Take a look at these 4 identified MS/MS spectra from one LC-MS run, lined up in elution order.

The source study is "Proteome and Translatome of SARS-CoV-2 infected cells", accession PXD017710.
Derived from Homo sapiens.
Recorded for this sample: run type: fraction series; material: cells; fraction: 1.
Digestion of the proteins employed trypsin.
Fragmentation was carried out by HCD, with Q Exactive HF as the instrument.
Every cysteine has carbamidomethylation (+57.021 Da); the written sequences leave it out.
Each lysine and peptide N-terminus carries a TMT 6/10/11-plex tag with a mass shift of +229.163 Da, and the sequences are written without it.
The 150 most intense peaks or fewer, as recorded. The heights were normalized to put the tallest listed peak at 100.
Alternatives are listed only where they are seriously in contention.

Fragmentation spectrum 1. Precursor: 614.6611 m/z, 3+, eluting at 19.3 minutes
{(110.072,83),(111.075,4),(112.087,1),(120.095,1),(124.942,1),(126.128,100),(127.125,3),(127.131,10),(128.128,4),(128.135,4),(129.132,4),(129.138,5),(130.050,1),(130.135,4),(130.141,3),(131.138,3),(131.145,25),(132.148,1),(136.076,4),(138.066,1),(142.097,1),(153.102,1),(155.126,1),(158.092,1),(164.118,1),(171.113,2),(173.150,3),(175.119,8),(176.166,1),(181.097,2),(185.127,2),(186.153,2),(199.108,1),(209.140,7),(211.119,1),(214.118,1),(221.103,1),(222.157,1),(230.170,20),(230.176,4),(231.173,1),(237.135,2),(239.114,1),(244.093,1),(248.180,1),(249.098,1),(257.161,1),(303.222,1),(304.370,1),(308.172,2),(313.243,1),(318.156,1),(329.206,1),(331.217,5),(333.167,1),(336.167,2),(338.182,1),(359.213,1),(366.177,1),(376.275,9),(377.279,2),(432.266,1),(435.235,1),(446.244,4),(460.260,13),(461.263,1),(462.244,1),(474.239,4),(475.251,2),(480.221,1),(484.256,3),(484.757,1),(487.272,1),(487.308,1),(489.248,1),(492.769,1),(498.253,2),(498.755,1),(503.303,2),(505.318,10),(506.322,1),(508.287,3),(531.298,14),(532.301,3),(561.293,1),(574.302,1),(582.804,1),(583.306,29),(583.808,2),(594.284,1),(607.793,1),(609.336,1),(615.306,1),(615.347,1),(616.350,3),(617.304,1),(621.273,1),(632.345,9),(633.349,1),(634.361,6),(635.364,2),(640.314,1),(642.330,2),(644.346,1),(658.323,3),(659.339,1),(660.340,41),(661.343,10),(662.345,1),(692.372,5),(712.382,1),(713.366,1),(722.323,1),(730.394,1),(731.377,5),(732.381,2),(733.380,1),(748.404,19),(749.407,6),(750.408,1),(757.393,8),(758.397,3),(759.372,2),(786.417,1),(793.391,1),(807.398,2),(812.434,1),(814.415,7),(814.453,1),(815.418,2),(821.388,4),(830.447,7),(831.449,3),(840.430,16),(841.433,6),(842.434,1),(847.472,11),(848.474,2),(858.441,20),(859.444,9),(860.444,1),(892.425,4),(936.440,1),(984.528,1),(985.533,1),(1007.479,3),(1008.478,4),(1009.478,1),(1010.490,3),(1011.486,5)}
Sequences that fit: {"TEAEPTHVNEEK": 0.99}
PTMs: only the fixed ones | Order not shown by the fragments: none
Peaks accounted for: 126.128 (reporter ion), 110.072 (immonium H), 660.340 (b4+), 583.306 (y8-NH3++), 131.145 (reporter ion), 230.170 (whole tag), 858.441 (b6+), 748.404 (y4+), 840.430 (b6-H2O+), 531.298 (b3+), 460.260 (b2+), 847.472 (y5+), 661.343 (b4+ 13C), 127.131 (reporter ion), 505.318 (y2+), 376.275 (y1+), 859.444 (b6+ 13C), 632.345 (a4+), 757.393 (b5+), 830.447 (y5-NH3+), 209.140 (int HV-CO), 634.361 (y3+), 841.433 (b6-H2O+ 13C), 749.407 (y4+ 13C), 731.377 (y4-NH3+), 331.217 (b1+), 129.138 (reporter ion), 128.135 (reporter ion), 111.075 (immonium H 13C), 128.128 (reporter ion), 130.135 (reporter ion), 129.132 (reporter ion), 127.125 (reporter ion), 831.449 (y5-NH3+ 13C), 130.141 (reporter ion), 131.138 (reporter ion), 532.301 (b3+ 13C), 616.350 (y3-H2O+), 484.256 (y6-NH3++), 758.397 (b5+ 13C), 498.253 (b7++), 848.474 (y5+ 13C), 171.113 (int PT-CO), 237.135 (int HV), 503.303 (a3+), 181.097 (int PT-H2O), 732.381 (y4-NH3+ 13C), 583.808 (y8-NH3++ 13C), 336.167 (int PTH), 635.364 (y3+ 13C), 642.330 (b4-H2O+), 377.279 (y1+ 13C), 498.755 (b7++ 13C), 506.322 (y2+ 13C), 633.349 (a4+ 13C), 461.263 (b2+ 13C), 487.308 (y2-H2O+), 492.769 (y6++), 432.266 (a2+), 211.119 (int TH-CO), 199.108 (int PT), 842.434 (b6-H2O+ 13C2), 231.173 (whole tag 13C), 489.248 (b7-H2O++), 860.444 (b6+ 13C2), 303.222 (a1+), 662.345 (b4+ 13C2), 239.114 (int TH), 132.148 (reporter ion 13C), 730.394 (y4-H2O+), 435.235 (int PTHV), 214.118 (int VN), 244.093 (int NE), 484.757 (y6-NH3++ 13C), 221.103 (int TH-H2O), 984.528 (y6+), 318.156 (int PTH-H2O), 733.380 (y4-NH3+ 13C2), 480.221 (int HVNE), 750.408 (y4+ 13C2), 985.533 (y6+ 13C), 338.182 (int THV)
Apparently also in the isolation window: EDM[+15.9949]TYAVR, 2+, precursor 615.31. Ions: 175.119 (y1+), 474.239 (b2+), 508.287 (y4+), 609.336 (y5+), 621.273 (b3+), 722.323 (b4+)

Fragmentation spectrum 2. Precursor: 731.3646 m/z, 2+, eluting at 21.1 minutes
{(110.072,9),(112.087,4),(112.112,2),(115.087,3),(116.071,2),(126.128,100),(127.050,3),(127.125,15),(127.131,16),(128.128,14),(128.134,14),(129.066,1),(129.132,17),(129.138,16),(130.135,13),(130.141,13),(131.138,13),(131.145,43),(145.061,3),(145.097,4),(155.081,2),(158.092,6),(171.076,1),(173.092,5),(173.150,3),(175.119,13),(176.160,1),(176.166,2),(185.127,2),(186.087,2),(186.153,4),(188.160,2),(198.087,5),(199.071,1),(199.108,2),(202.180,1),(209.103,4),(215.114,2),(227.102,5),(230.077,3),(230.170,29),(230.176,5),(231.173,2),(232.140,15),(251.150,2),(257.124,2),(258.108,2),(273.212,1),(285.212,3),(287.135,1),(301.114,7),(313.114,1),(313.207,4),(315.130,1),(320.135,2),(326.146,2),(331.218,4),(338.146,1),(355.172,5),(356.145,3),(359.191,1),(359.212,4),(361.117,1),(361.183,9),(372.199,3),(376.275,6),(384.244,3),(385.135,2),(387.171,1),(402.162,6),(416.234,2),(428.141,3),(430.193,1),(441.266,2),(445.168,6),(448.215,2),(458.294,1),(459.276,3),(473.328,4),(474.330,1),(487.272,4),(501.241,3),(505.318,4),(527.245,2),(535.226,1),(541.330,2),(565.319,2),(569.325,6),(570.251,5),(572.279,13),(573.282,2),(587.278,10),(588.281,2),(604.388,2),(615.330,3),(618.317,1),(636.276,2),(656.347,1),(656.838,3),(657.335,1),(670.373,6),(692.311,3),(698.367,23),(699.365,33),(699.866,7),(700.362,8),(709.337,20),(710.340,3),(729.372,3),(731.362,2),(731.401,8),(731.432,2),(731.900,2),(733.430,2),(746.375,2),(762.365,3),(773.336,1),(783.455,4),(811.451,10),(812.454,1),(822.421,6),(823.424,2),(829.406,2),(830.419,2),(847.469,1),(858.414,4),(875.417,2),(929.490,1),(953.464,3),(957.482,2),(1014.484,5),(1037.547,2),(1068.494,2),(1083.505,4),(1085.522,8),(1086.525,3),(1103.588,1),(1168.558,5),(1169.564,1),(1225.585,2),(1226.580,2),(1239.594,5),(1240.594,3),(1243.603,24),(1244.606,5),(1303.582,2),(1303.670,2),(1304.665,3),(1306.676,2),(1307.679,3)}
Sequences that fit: {"M[+15.9949]AGQEIPEEGR": 0.99}
PTMs: oxidation on M1 | Order not shown by the fragments: G3-Q4, P7-E8
Peaks accounted for: 126.128 (reporter ion), 131.145 (reporter ion), 699.365 (precursor-CH4SO++), 230.170 (whole tag), 698.367 (b5-CH4SO+), 129.132 (reporter ion), 129.138 (reporter ion), 127.131 (reporter ion), 232.140 (y2+), 127.125 (reporter ion), 128.134 (reporter ion), 128.128 (reporter ion), 131.138 (reporter ion), 130.141 (reporter ion), 175.119 (y1+), 130.135 (reporter ion), 587.278 (y5+), 811.451 (b6-CH4SO+), 361.183 (y3+), 1085.522 (y10+), 700.362 (precursor-CH4SO++ 13C2), 699.866 (precursor-CH4SO++ 13C), 158.092 (y1-NH3+), 569.325 (b4-CH4SO+), 1014.484 (y9+), 570.251 (y5-NH3+), 112.087 (immonium R-NH3), 1086.525 (y10+ 13C), 384.244 (b2-CH4SO+), 762.365 (b5+), 215.114 (y2-NH3+), 441.266 (b3-CH4SO+), 1068.494 (y10-NH3+), 829.406 (y7+), 231.173 (whole tag 13C), 1037.547 (b8-CH4SO+), 588.281 (y5+ 13C), 731.362 (precursor++), 812.454 (b6-CH4SO+ 13C)

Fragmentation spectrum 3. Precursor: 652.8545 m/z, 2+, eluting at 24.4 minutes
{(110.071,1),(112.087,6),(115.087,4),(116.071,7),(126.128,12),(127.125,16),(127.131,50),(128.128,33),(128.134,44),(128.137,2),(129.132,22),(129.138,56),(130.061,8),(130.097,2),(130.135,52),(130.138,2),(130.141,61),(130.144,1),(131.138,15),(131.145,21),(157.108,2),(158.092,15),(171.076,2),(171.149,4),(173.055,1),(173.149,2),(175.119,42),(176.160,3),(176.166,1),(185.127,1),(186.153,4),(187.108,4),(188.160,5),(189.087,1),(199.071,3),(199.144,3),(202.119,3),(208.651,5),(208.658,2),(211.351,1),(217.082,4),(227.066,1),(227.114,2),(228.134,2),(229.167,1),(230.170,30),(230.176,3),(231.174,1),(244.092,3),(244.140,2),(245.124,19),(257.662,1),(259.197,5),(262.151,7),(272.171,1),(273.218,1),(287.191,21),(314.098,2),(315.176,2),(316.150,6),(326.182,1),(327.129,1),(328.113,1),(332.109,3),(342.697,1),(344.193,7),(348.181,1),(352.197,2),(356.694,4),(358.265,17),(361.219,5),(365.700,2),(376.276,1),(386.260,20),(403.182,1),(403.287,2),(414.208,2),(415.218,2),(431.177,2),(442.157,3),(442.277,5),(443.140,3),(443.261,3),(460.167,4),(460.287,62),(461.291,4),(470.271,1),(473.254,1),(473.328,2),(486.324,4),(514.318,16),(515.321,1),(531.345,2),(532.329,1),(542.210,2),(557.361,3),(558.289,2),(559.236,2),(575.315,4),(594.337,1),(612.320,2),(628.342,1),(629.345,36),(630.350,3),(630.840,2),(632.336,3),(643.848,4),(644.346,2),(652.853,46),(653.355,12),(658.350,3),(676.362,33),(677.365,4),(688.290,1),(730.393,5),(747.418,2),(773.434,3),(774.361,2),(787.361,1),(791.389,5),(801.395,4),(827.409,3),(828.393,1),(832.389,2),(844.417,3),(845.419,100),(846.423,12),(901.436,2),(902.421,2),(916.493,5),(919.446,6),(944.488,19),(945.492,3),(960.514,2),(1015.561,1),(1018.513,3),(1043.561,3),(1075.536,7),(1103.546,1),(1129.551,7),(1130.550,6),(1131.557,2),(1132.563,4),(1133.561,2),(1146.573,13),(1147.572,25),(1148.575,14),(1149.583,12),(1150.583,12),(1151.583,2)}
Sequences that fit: {"GVQDTDVVSR": 0.99}
PTMs: only the fixed ones | Order not shown by the fragments: none
Peaks accounted for: 845.419 (b6+), 460.287 (y4+), 130.141 (reporter ion), 129.138 (reporter ion), 130.135 (reporter ion), 127.131 (reporter ion), 652.853 (precursor++), 128.134 (reporter ion), 175.119 (y1+), 629.345 (b4+), 128.128 (reporter ion), 676.362 (y6+), 230.170 (whole tag), 129.132 (reporter ion), 287.191 (b1+), 131.145 (reporter ion), 386.260 (b2+), 944.488 (b7+), 245.124 (y2-NH3+), 358.265 (a2+), 127.125 (reporter ion), 514.318 (b3+), 131.138 (reporter ion), 158.092 (y1-NH3+), 126.128 (reporter ion), 846.423 (b6+ 13C), 653.355 (precursor++ 13C), 344.193 (y3-NH3+), 262.151 (y2+), 112.087 (immonium R-NH3), 316.150 (int TDV), 919.446 (y8+), 259.197 (a1+), 791.389 (y7+), 442.277 (y4-H2O+), 730.393 (b5+), 361.219 (y3+), 916.493 (a7+), 171.149 (int VV-CO), 461.291 (y4+ 13C), 486.324 (a3+), 677.365 (y6+ 13C), 187.108 (int VS), 643.848 (precursor-H2O++), 217.082 (int DT), 460.167 (int QDTD), 575.315 (y5+), 658.350 (y6-H2O+), 1018.513 (y9+), 332.109 (int DTD), 827.409 (b6-H2O+), 630.350 (b4+ 13C), 1043.561 (b8+), 199.071 (int DT-H2O), 199.144 (int VV), 945.492 (b7+ 13C), 244.092 (int QD), 443.261 (y4-NH3+), 901.436 (y8-H2O+), 644.346 (precursor-H2O++ 13C), 157.108 (y1-H2O+), 228.134 (int VQ), 244.140 (y2-H2O+), 558.289 (y5-NH3+), 431.177 (int DTDV), 902.421 (y8-NH3+), 774.361 (y7-NH3+), 612.320 (b4-NH3+), 128.137 (reporter ion), 130.138 (reporter ion), 314.098 (int DTD-H2O), 415.218 (int TDVV), 515.321 (b3+ 13C), 828.393 (b6-NH3+), 189.087 (int DT-CO), 130.144 (reporter ion), 231.174 (whole tag 13C), 1015.561 (a8+)

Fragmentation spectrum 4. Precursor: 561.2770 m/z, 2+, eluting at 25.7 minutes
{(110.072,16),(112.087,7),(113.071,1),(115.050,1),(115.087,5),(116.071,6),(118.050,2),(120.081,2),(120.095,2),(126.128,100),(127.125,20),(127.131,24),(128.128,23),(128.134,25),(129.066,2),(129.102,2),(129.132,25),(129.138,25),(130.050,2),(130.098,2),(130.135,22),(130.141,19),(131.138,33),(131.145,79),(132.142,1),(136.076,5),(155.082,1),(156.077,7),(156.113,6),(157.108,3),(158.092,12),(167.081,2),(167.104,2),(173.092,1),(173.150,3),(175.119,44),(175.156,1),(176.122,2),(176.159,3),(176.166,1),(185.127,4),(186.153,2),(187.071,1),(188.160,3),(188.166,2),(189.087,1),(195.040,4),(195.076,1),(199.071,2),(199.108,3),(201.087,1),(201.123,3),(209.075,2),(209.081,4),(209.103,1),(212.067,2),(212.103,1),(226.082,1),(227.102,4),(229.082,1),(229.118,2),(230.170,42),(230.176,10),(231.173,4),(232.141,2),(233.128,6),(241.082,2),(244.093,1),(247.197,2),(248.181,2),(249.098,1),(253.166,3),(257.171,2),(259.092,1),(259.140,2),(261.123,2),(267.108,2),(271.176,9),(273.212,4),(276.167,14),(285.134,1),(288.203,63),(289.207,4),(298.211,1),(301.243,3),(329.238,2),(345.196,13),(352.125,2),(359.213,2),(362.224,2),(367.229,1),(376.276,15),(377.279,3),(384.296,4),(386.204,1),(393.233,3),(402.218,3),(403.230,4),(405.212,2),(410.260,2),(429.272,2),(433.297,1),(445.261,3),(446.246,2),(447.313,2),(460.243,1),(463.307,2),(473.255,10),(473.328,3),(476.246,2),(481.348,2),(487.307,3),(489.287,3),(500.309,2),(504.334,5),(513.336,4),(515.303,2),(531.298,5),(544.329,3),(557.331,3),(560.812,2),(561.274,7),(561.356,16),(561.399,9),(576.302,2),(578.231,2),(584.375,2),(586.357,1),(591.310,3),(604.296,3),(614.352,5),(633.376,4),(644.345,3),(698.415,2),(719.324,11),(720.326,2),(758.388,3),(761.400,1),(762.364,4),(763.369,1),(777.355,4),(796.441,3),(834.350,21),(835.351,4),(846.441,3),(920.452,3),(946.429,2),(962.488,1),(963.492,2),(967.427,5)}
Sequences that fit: {"DQMDDLR": 0.99}
PTMs: only the fixed ones | Order not shown by the fragments: none
Peaks accounted for: 126.128 (reporter ion), 131.145 (reporter ion), 288.203 (y2+), 175.119 (y1+), 230.170 (whole tag), 131.138 (reporter ion), 129.132 (reporter ion), 128.134 (reporter ion), 129.138 (reporter ion), 127.131 (reporter ion), 128.128 (reporter ion), 130.135 (reporter ion), 834.350 (b5+), 127.125 (reporter ion), 130.141 (reporter ion), 345.196 (b1+), 158.092 (y1-NH3+), 719.324 (b4+), 473.255 (b2+), 271.176 (y2-NH3+), 112.087 (immonium R-NH3), 561.274 (precursor++), 289.207 (y2+ 13C), 403.230 (y3+), 835.351 (b5+ 13C), 231.173 (whole tag 13C), 777.355 (y6+), 445.261 (a2+), 604.296 (b3+), 157.108 (y1-H2O+), 176.122 (y1+ 13C), 576.302 (a3+), 720.326 (b4+ 13C), 132.142 (reporter ion 13C), 386.204 (y3-NH3+)